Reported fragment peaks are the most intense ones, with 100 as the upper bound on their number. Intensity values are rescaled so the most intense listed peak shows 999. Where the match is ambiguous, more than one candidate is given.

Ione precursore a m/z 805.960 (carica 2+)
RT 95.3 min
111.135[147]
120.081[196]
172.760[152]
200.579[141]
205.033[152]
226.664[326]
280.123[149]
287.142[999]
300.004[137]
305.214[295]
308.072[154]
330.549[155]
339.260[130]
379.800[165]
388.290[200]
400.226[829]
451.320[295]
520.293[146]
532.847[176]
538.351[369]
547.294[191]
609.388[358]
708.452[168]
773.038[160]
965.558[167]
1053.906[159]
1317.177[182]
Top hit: (ac)-MLLFVEQVASK(tmtpro)
Assignment confidence: 0.99
Modified residues: acetylation on the N-terminus and a TMTpro tag on K11
Monoisotopic mass: 1609.9074 Da
Share of listed intensity explained: 58%
From protein: La-related protein 4 (LARP4, Q71RC2)
Location: 1-11
Observed mass: 1609.905 Da
Explained peaks: immonium F 120.081; b2 287.142; tag ion 305.214; b3 400.226; y1 451.320; y2 538.351; b4 547.294; y3 609.388; y4 708.452; y6 965.558

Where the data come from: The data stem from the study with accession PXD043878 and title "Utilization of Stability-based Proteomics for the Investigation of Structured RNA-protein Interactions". Material from Homo sapiens was analysed. The sample: strain: LNCaP; material: nuclear lysate. The protease here was trypsin. Measured on Orbitrap Exploris 480 (HCD).